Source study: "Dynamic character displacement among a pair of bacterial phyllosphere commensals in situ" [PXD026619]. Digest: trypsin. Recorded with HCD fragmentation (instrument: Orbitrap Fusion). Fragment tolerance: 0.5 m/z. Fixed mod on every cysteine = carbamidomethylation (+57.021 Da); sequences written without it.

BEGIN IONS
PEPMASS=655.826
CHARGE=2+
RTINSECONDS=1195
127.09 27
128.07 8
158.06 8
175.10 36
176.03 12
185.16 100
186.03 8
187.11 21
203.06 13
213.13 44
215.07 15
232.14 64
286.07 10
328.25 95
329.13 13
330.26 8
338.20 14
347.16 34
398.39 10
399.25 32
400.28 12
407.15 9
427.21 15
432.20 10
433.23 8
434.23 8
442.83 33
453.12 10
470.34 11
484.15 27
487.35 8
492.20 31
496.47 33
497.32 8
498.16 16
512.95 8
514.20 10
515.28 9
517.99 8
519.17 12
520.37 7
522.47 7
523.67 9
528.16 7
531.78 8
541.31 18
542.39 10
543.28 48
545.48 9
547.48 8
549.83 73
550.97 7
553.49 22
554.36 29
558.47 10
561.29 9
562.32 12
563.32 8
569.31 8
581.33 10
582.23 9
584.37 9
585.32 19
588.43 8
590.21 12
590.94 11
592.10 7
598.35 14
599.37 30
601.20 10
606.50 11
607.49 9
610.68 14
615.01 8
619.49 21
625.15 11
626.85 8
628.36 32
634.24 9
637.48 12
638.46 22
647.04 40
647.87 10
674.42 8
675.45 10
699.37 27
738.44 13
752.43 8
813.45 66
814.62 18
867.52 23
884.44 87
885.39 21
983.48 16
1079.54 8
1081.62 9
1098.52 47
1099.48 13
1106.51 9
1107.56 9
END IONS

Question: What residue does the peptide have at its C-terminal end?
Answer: R, arginine.

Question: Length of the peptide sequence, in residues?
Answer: Residues: 12.

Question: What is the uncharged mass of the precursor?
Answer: Neutral mass = 2 × (m/z − 1.00728) = 1309.637 Da.

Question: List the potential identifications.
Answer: LVDVANNTHDGR
Reliability: 99%

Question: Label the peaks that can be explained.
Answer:
* 158.06 = y1-17
* 175.10 = y1
* 185.16 = a2
* 213.13 = b2
* 232.14 = y2
* 328.25 = b3
* 347.16 = y3
* 399.25 = a4
* 407.15 = y7(2+)
* 427.21 = b4
* 442.83 = y8(2+)
* 470.34 = a5
* 484.15 = y4
* 492.20 = y9(2+)
* 498.16 = b5
* 549.83 = y10(2+)
* 585.32 = y5
* 599.37 = y11(2+)
* 647.04 = precursor-18(2+)
* 699.37 = y6
* 813.45 = y7
* 814.62 = y7 isotope
* 884.44 = y8
* 885.39 = y8 isotope
* 983.48 = y9
* 1079.54 = b10
* 1098.52 = y10
* 1099.48 = y10 isotope